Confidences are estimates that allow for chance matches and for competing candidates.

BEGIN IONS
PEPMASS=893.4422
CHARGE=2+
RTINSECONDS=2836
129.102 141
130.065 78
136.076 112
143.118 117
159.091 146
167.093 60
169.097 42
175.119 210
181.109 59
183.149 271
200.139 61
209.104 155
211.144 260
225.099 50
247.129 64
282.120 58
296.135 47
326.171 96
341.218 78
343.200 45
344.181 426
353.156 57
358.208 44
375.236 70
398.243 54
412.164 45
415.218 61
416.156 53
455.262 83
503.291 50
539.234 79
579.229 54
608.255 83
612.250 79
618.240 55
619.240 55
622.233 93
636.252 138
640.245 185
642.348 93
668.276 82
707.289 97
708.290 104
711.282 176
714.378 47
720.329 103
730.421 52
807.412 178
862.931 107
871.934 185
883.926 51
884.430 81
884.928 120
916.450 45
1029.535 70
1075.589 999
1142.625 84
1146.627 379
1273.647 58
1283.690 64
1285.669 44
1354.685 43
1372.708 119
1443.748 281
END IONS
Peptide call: [Carbamyl]-EWGSHAPTFQVQSIR
P(correct): 0.85
Also possible: n/a
Mods: carbamylation on the N-terminus
Precursor error: +5.8 ppm
Intensity explained: 47%
Backbone bonds with an ion: 10 of 14
Protein: Beta-crystallin A4 (CRYBA4, P53673)
Protein positions: 178-192
Organism: Homo sapiens
Observed mass: 1784.870 Da
Order not shown by the fragments: P7-F9, Q10-V11, S13-I14
Identified fragments: 1075.589 y9; 1146.627 y10; 175.119 y1; 640.245 b5; 807.412 y14^2; 711.282 b6; 209.104 internal HA; 159.091 Imm-W; 884.928 precursor-17^2; 622.233 b5-18; 642.348 y11^2; 884.430 precursor-18^2; 612.250 a5; 375.236 y3; 1283.690 y11; 181.109 internal HA-28; 282.120 internal GSH; 353.156 internal GSHA; 416.156 b3; 730.421 y6; 225.099 internal SH; 503.291 y4; 714.378 y13^2; 296.135 internal SHA; 358.208 y3-17; 169.097 internal AP

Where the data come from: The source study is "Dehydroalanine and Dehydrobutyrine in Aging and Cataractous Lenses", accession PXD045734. Taxonomy: Homo sapiens. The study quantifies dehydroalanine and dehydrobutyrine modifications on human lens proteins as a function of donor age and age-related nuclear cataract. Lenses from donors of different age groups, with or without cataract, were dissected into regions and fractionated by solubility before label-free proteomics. Protease used: trypsin. Instrument: Q Exactive (fragmentation by HCD).